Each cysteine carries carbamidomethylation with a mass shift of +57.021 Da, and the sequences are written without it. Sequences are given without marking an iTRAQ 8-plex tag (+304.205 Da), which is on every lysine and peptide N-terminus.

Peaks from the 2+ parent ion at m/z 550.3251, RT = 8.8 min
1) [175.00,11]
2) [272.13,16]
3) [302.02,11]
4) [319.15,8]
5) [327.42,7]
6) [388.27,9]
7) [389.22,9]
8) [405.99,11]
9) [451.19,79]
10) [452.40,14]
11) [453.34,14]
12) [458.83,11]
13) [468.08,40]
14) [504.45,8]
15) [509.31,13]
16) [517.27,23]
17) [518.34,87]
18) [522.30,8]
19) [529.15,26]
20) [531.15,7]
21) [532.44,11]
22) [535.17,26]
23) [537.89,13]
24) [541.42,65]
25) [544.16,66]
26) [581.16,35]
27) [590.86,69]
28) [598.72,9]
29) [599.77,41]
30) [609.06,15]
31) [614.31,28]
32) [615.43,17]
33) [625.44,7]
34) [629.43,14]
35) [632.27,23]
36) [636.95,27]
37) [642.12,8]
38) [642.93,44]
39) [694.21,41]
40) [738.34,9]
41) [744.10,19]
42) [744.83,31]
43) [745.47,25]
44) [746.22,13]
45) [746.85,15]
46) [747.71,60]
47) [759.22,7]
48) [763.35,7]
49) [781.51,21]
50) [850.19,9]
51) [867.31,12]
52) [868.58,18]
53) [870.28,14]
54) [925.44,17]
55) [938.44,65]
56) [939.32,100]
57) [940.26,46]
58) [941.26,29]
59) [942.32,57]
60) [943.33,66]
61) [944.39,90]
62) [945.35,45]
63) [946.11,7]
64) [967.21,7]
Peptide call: YLLSSGR
Confidence in the match: 98%
Could also be: none
Modified residues: only the fixed ones; Elemental formula: C42[13C]7H82N13[15N]O14; Precursor mass error: +1.5 ppm; Intensity explained: 18%; Cleavages seen: 5 of 6; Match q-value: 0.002; Protein match: Adenosylhomocysteinase (SAH1, P39954); Protein positions: 331-337; Residues the ladder does not order: S5-G6
Fragment assignments: 175.00 y1, 302.02 y3-NH3, 319.15 y3, 405.99 y4, 468.08 b1, 541.42 prec-H2O(2+), 581.16 b2, 614.31 y6-H2O, 632.27 y6, 694.21 b3, 763.35 b4-H2O, 781.51 b4, 925.44 b6

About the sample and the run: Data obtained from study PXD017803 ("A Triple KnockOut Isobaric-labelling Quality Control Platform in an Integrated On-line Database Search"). The sample originates from Saccharomyces cerevisiae. The sample was digested using trypsin. Fragmented by CID. Fragments were measured at unit resolution, so match them within 0.5 m/z.